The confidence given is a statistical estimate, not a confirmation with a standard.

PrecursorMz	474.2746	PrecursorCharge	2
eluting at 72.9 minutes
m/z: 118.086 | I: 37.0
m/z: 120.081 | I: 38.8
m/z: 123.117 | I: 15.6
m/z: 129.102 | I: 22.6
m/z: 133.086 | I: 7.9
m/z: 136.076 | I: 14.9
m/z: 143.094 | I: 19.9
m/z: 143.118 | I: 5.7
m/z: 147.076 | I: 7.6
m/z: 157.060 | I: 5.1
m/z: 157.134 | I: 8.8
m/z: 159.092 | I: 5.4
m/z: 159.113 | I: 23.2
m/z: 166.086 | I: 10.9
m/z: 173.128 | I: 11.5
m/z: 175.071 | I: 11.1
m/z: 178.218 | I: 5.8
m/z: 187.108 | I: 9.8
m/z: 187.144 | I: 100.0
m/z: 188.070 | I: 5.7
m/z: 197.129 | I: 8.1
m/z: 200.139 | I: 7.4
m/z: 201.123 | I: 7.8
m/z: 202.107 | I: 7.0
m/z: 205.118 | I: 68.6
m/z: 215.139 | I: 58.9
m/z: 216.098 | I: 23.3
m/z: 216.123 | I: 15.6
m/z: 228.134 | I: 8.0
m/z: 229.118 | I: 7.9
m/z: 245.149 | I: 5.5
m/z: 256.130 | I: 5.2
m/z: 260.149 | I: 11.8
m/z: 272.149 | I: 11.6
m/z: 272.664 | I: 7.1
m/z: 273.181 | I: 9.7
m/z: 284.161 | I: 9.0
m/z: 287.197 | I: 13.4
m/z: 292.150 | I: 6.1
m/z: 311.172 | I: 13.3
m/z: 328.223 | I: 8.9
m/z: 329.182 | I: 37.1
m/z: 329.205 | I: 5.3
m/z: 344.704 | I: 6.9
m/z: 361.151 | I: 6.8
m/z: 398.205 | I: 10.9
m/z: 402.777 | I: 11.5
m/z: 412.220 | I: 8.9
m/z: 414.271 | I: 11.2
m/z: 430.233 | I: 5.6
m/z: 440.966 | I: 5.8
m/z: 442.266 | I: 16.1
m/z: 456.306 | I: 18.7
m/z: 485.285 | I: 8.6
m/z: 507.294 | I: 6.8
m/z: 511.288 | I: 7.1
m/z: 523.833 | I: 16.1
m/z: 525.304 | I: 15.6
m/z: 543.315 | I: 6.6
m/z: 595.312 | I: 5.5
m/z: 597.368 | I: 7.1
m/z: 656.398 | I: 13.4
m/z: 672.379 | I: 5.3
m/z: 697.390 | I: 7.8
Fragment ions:
a2: 187.144
y2: 205.118
b2: 215.139
int(ITN): 329.182
y1: 118.086
int(LITN): 442.266
b5-H2O: 525.304
b6: 656.398
int(ITN-H2O): 311.172
y2-H2O: 187.108
b3: 328.223
b2-H2O: 197.129
b5: 543.315
y3: 292.150
First choice: TLITNLSSV - almost certain, 99%
Mods: none | Chemical formula: C41H74N10O15 | Precursor error: +1.2 ppm | Matched intensity: 43% | Bonds covered: 6 of 8 | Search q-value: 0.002 | Measured neutral mass: 946.535 Da | Stretches of unproven order: T1-L2, T4-N5

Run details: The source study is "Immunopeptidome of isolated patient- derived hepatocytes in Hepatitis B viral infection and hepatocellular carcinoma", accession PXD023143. Sampled organism(s): Homo sapiens. Recorded for this sample: extract: HLA-I bound peptides (immunoprecipitation). Digestion: none; peptides measured without protease treatment. Instrument used: Orbitrap Fusion Lumos. Fragmentation used: HCD.